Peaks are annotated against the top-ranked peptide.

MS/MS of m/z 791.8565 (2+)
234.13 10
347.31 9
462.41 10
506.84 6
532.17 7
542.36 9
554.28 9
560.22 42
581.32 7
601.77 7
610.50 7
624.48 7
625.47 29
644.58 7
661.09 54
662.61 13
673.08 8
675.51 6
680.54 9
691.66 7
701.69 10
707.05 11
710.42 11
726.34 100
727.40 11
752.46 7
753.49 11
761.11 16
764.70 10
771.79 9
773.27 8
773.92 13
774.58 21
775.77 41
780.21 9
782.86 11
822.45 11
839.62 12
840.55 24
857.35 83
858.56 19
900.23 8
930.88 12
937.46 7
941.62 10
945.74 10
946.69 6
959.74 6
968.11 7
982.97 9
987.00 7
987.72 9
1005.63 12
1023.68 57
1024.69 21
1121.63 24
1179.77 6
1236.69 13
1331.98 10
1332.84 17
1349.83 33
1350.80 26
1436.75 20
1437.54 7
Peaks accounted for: 347.31 is y3 +ISQ | 462.41 is y4 +D | 625.47 is y5 +Y | 726.34 is y6 +T | 839.62 is y7 +I | 1023.68 is y9 +PS | 560.22 is b5 | 857.35 is b8 +PSI | 1121.63 is b10 +TY | 1236.69 is b11 +D | 1349.83 is b12 +I | 1436.75 is b13 +S | 822.45 is y7-NH3 | 1005.63 is y9-H2O | 542.36 is b5-H2O | 840.55 is b8-NH3 | 941.62 is b9-NH3 | 1332.84 is b12-NH3 | 532.17 is a5 | 234.13 is y2 or a2 | 782.86 is precursor-H2O++ | 1024.69 is y9 iso1 | 1350.80 is b12 iso1
Best match: M(ox)NPNSPSITYDISQ
ID confidence: firm
Modifications: oxidation on M1; Intensity explained: 56%; Cleavages seen: 8 of 13; Source protein: Enhancer of rudimentary homolog (Erh, P84089); Residues: 43-56; Species: Mus musculus; Order not fixed by the main ion series: M1-S5, P6-S7

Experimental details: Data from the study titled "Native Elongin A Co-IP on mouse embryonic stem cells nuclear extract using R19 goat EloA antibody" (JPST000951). The sample was taken from Mus musculus. Nuclear extract IP with goat anti-EloA (R-19) on protein G beads; SDS-PAGE, 5 gel sections, in-gel trypsin digestion; C18 reverse-phase nanoLC, LTQ Orbitrap Velos Pro; Sequest search, 1% FDR. The sample: strain: embryonic stem cells; material: nuclear extract; genotype: wild type; treatment: anti-Elongin A antibody pull-down; extract: co-immunoprecipitation, in-gel trypsin digest. Digestion protease: trypsin. Fragmentation by CID; spectra measured on LTQ Orbitrap Velos. Fragment m/z values are accurate only to about 0.5.